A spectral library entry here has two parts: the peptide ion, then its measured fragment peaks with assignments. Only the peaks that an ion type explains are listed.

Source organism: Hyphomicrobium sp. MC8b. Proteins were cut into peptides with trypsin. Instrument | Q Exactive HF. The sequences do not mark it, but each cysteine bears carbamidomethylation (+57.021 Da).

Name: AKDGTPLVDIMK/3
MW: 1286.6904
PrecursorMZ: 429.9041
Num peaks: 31
104.053 22 imm M
129.102 100 y1-H2O
130.086 36 y1-NH3
147.112 73 y1
173.056 5 int DG
183.149 36 int PL-CO
187.108 3 int VD-CO
200.139 12 b2
201.123 36 int DI-CO
211.144 16 int PL
213.160 6 int LV
215.103 18 int VD
217.138 11 int IM-CO
229.118 20 int DI
245.132 4 int IM
260.143 13 y2-H2O
276.643 22 b6-H2O++
278.153 75 y2
285.646 5 b6++
315.167 6 b3
328.186 59 int LVD
391.237 28 y3
402.198 4 int KDGT
425.238 20 int PLVD
455.225 17 b5-H2O
473.237 21 b5
506.265 34 y4
552.276 6 b6-H2O
605.332 44 y5
683.368 5 b7
718.416 15 y6
Confidence: 99%

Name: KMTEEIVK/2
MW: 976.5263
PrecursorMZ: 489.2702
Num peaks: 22
72.081 18 imm V
84.045 2 imm E-H2O
84.081 100 imm K-NH3
86.097 25 imm L/I
101.108 4 a1
104.053 2 imm M
129.102 68 y1-H2O
130.086 22 y1-NH3
147.113 32 y1
246.180 11 y2
260.142 2 b2
354.166 2 int EEI-H2O
359.265 6 y3
360.140 19 int TEE
362.138 2 int MTE
372.178 2 int EEI
473.224 6 int TEEI
491.182 8 int MTEE
602.248 2 b5-NH3
619.275 2 b5
718.393 5 y6
849.437 5 y7
Confidence: 99%

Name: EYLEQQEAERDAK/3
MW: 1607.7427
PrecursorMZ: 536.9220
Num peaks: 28
129.102 62 y1-H2O
130.086 37 y1-NH3
136.076 100 imm Y
147.112 48 y1
200.141 7 y2-H2O
218.150 85 y2
265.118 73 a2
275.103 6 b2-H2O
293.112 7 b2
371.192 6 int LEQ
465.222 6 y8-NH3++
472.216 14 int AERD
489.279 16 y4
528.757 17 y9-H2O++
529.249 18 y9-NH3++
593.278 19 y10-H2O++
602.288 6 y10++
618.323 8 y5
672.323 8 y6-NH3
689.354 44 y6
800.386 14 y7-H2O
801.363 7 y7-NH3
818.398 38 y7
928.437 15 y8-H2O
929.426 20 y8-NH3
946.450 32 y8
1057.480 14 y9-NH3
1074.508 5 y9
Confidence: 99%

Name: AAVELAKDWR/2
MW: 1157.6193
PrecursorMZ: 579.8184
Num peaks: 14
84.081 15 imm K-NH3
86.097 52 imm L/I
115.087 19 a2
143.081 23 b2
158.092 6 y1-NH3
175.119 27 y1
201.123 15 int VE-CO
229.118 14 int VE
242.151 14 b3
361.198 100 y2
371.193 7 b4
675.353 23 y5
788.438 22 y6
917.476 18 y7
Confidence: 99%

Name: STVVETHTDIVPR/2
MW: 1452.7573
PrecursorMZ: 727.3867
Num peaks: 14
110.071 43 imm H
175.119 28 y1
189.086 34 b2
201.123 22 int TV
239.113 22 int TH
270.144 100 b3-H2O
272.171 25 y2
288.155 27 b3
484.326 80 y4
700.398 30 y6
837.463 32 y7
938.508 35 y8
1067.532 97 y9
1166.609 43 y10
Confidence: 99%